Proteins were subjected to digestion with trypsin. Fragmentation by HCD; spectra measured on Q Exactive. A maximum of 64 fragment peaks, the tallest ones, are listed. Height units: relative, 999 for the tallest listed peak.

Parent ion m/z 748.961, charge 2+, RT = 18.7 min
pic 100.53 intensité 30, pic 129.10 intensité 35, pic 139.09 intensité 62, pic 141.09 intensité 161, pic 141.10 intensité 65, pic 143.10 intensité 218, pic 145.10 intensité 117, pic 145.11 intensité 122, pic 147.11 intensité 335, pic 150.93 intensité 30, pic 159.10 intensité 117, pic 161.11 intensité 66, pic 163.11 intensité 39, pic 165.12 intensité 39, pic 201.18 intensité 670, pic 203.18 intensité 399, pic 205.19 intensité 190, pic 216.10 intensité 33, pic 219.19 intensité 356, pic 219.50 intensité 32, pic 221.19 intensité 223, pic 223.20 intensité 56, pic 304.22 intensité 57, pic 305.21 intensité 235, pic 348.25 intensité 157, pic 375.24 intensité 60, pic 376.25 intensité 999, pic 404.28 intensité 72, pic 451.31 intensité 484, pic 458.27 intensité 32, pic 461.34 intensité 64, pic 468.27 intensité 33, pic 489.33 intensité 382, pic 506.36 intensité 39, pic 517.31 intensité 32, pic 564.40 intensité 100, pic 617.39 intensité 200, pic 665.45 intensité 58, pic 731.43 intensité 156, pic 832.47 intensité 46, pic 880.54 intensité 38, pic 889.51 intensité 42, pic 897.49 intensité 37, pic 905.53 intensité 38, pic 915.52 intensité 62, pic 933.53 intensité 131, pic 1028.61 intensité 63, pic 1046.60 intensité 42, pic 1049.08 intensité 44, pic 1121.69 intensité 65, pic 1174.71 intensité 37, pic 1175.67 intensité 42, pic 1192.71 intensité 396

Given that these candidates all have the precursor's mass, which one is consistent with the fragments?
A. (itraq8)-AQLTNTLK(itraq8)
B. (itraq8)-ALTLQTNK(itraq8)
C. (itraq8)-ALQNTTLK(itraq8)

C, peptide (itraq8)-ALQNTTLK(itraq8). The number of matched b and y ions is 10 for A, 5 for B and 12 for C.

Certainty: 0.99
Annotated peaks:
216.10  int NT
305.21  tag ion
348.25  a1
375.24  y4-NH3²⁺
376.25  b1
451.31  y1
461.34  a2
489.33  b2
564.40  y2
617.39  b3
665.45  y3
731.43  b4
832.47  b5
880.54  y5
905.53  a6
915.52  b6-H2O
933.53  b6
1028.61  b7-H2O
1046.60  b7
1121.69  y7